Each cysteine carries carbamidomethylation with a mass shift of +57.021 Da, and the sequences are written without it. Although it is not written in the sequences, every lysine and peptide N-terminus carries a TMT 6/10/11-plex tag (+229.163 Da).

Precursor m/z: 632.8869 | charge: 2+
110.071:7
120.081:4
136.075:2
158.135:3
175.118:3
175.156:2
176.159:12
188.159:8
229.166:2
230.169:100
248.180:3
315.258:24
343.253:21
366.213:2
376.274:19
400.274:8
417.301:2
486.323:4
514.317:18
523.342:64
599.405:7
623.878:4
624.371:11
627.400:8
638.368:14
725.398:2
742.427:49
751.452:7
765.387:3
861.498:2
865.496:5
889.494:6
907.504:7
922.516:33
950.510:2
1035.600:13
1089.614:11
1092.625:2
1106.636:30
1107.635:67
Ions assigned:
230.169: cleaved tag
523.342: y2
742.427: b5
922.516: y6
315.258: a1
343.253: b1
376.274: y1
514.317: b3
638.368: y3
624.371: parent-NH3^2
627.400: b4
400.274: b2
751.452: y4
599.405: a4
889.494: b6
865.496: y5
120.081: Imm-F
486.323: a3
623.878: parent-H2O^2
861.498: a6
725.398: b5-NH3
Proposed peptides:
#1 IGNLDFK (85%)
#2 LGNIDFK (15%)
I/L variants: identical fragment masses.
Chemical formula: C53[13C]8H99N11[15N]2O15
Explained intensity: 69%
Cleavages seen: 6 of 6
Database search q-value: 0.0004

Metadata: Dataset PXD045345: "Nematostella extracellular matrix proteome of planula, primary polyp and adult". Sample origin: Nematostella vectensis. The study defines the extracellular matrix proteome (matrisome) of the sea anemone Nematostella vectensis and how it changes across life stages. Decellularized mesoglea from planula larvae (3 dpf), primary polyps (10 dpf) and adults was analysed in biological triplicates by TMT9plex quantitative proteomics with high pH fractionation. The sample: material: decellularized mesoglea (extracellular matrix). The peptides come from proteins digested with trypsin. Data were collected on Q Exactive.